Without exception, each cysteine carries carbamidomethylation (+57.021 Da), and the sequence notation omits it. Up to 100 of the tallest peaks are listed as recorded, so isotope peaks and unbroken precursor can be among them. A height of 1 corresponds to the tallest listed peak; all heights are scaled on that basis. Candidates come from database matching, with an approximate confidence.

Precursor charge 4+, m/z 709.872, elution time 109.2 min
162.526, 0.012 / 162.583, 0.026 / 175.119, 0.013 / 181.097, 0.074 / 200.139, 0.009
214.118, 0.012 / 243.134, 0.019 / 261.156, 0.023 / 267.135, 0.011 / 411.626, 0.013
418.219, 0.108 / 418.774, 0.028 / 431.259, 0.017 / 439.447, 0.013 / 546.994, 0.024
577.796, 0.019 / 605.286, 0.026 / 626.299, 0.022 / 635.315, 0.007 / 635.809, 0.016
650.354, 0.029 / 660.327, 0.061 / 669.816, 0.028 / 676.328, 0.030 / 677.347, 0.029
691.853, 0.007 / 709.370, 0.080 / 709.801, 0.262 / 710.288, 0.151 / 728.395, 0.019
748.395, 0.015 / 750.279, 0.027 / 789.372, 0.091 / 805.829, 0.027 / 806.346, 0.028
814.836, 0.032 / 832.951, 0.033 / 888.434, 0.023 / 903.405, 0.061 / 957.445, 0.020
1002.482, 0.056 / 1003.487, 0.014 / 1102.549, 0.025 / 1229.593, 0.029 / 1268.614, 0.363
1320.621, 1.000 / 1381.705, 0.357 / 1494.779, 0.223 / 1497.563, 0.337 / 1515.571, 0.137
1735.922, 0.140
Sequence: FRGHLDNISNNLLIGAVNVENDAVNK (prob. 99%)
Share of listed intensity explained: 36% | Bonds covered: 13 of 25 | Order taken from the database: F1-N10, N21-D22, A23-V24, N25-K26
Peak assignments: 261.156 = y2, 431.259 = y4, 660.327 = y6, 789.372 = y7, 888.434 = y8, 1002.482 = y9, 1229.593 = y12, 728.395 = y14++, 577.796 = b10++, 1268.614 = b11, 1381.705 = b12, 1494.779 = b13, 832.951 = b15++, 1735.922 = b16, 650.354 = b18+++, 626.299 = b11-NH3++, 214.118 = int. VN, 1003.487 = y9 M+1

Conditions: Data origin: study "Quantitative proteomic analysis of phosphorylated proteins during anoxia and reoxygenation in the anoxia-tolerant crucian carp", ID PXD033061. The sample analysed here came from Carassius carassius. Recorded for this sample: material: brain; extract: phosphopeptides (TiO2 enrichment). The protein sample was treated with trypsin for digestion. Which instrument? Q Exactive.